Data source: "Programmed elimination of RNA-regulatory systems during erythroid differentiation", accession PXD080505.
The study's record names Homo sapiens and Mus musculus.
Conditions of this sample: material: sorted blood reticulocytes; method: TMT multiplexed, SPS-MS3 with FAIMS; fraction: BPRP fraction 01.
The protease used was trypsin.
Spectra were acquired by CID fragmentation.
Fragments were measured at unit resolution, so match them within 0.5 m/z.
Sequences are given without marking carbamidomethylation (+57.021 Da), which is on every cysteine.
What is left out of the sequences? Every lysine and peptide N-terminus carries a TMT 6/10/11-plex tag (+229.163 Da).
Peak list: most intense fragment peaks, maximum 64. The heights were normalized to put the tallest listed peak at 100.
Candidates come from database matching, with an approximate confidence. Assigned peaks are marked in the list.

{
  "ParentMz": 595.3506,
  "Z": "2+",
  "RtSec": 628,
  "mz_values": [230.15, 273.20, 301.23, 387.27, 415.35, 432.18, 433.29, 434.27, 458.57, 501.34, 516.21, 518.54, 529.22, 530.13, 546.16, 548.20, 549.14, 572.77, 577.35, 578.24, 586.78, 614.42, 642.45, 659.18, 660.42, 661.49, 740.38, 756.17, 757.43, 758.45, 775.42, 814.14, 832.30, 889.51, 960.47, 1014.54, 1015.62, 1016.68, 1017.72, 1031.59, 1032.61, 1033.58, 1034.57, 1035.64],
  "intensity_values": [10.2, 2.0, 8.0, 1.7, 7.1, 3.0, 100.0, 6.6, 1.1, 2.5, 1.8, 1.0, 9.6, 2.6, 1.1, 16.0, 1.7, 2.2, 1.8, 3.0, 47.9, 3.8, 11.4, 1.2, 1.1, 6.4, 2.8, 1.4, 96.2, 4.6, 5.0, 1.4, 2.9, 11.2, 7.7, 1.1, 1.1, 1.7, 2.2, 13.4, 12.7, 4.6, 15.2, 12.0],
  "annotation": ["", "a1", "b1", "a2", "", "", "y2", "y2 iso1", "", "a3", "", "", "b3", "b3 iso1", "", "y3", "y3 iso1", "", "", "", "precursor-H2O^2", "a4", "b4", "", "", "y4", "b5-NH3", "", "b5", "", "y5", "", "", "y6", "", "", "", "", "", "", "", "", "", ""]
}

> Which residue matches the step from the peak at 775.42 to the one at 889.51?
The difference is 114.09, which corresponds to asparagine (N), residue mass 114.04.

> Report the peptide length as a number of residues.
Length: 7 residues.

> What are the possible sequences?
ANNIDGK
ID confidence: firm, 99%

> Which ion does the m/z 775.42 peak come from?
m/z 775.42 represents y5, namely the last 5 residues (NIDGK), charge 1+.

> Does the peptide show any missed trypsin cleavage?
No site was missed.

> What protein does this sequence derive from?
WD repeat, SAM and U-box domain-containing protein 1 (Wdsub1, Q9D0I6, Mus musculus), residues 353 to 359.